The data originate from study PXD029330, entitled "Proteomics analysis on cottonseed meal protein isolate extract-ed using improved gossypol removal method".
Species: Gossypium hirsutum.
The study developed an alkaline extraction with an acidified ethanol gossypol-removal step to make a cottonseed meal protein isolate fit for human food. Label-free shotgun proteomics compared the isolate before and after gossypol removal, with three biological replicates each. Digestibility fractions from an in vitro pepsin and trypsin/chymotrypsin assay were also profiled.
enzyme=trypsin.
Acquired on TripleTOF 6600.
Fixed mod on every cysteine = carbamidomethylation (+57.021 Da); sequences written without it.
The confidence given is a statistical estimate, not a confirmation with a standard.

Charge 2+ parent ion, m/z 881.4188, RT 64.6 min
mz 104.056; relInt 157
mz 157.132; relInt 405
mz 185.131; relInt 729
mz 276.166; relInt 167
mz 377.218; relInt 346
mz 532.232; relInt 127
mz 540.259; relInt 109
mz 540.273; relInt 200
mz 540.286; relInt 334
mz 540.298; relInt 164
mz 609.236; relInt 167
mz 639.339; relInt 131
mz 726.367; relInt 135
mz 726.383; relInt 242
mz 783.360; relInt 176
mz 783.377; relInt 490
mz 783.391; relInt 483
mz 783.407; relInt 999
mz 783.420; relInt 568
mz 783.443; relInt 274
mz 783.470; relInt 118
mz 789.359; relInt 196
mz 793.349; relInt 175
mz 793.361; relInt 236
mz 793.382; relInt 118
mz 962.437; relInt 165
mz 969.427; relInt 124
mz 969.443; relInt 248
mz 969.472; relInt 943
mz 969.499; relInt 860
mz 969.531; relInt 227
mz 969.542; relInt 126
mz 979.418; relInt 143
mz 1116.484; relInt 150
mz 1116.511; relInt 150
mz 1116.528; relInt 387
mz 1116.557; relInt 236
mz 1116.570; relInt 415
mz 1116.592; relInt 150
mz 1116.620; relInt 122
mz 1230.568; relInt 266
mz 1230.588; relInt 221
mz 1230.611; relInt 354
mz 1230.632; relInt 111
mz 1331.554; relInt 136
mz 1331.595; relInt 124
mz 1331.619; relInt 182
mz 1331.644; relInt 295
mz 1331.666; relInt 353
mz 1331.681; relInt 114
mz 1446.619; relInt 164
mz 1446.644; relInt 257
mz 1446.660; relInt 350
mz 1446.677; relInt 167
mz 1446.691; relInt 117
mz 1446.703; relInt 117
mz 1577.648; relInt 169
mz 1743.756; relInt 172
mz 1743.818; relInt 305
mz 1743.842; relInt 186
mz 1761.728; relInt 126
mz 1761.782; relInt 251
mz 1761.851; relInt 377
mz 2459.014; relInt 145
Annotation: 276.17 [y2], 377.22 [y3], 540.27 [y4], 639.34 [y5], 726.38 [y6], 783.41 [y7], 969.47 [y8], 1116.56 [y9], 1230.59 [y10], 1331.64 [y11], 1446.66 [y12], 789.36 [y13(2+)], 185.13 [b2], 793.35 [b7], 979.42 [b8], 157.13 [a2]
First choice: AIMDTNFWGSVYTTR (0.99)
Mods: none | Calculated monoisotopic mass: 1760.8192 Da | Precursor error: +2.2 ppm | Intensity explained: 35% | Backbone bonds with an ion: 12 of 14 | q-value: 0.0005 | Neutral mass: 1760.823 Da | Order not fixed by the main ion series: A1-I2, T14-R15